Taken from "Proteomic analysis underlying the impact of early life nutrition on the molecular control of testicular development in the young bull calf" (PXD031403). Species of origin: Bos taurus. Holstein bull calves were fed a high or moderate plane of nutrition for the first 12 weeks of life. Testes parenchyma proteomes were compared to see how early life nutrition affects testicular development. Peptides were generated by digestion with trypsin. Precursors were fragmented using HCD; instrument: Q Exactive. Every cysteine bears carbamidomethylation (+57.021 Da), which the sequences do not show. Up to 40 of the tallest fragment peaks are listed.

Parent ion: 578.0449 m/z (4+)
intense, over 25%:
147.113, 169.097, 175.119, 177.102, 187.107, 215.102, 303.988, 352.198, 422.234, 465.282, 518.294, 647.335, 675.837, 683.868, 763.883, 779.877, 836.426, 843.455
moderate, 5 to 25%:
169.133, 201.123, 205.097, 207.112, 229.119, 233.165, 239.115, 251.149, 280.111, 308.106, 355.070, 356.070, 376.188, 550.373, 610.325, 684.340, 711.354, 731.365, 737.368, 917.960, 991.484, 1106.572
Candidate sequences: {"VDLFYLHAPDHGTPVEETLR": "high"}
Chemical formula: C105H157N27O32; Precursor mass error: +0.7 ppm; Intensity explained: 51%; Bonds covered: 12 of 19; Protein match: Aldo-keto reductase family 7 member A2 (AKR7A2, A0AAA9S338); Position in protein: 254-273; Order not fixed by the main ion series: P9-T13, P14-V15, E17-L19
Ion assignments: 169.097 (internal AP) | 175.119 (y(1)) | 187.107 (a(2)) | 201.123 (internal DL-CO) | 215.102 (b(2)) | 229.119 (internal DL) | 251.149 (internal LH) | 376.188 (internal DLF) | 422.234 (y(7)^2+) | 518.294 (y(4)) | 647.335 (y(5)) | 675.837 (y(12)^2+) | 711.354 (y(13)^2+) | 737.368 (y(19)^3+) | 779.877 (y(14)^2+) | 836.426 (y(15)^2+) | 843.455 (y(7)) | 917.960 (y(16)^2+) | 991.484 (y(17)^2+)